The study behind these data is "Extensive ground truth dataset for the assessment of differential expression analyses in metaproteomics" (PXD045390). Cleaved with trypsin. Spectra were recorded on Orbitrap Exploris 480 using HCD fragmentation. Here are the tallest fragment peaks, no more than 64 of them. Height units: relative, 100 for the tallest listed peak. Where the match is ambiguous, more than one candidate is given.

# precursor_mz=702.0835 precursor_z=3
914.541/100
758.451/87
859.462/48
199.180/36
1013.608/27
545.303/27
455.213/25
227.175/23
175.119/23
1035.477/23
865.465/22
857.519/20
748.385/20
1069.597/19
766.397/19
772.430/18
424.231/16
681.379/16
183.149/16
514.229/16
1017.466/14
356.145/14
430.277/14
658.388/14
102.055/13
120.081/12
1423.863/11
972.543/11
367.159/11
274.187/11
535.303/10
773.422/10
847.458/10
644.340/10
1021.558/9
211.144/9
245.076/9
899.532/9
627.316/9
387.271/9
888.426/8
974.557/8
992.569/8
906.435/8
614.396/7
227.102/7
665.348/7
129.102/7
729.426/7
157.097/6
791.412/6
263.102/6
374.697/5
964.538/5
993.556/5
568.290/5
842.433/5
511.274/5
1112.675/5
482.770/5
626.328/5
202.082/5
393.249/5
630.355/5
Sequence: ILPEEVPLTVVGVGSNILVR, 0.99
Modifications: none
Chemical formula: C96H166N24O28
Error: -0.8 ppm
Explained intensity: 52%
Bonds covered: 11 of 19
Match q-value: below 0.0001
Residues whose order the peaks leave open: P3-V6, P7-T9, G14-S15, N16-I17
Peak labels: 102.055 immonium E; 129.102 int. VG-28; 157.097 int. VG; 175.119 y1; 183.149 int. LP-28; 199.180 a2; 202.082 int. SN; 211.144 int. LP; 227.102 int. PE; 227.175 b2; 274.187 y2; 356.145 int. PEE; 387.271 y3; 455.213 int. PEEV; 614.396 y5; 665.348 int. PEEVPL; 681.379 b6; 758.451 y7; 857.519 y8; 914.541 y9; 974.557 b9-18; 992.569 b9; 1013.608 y10; 1112.675 y11; 1423.863 y14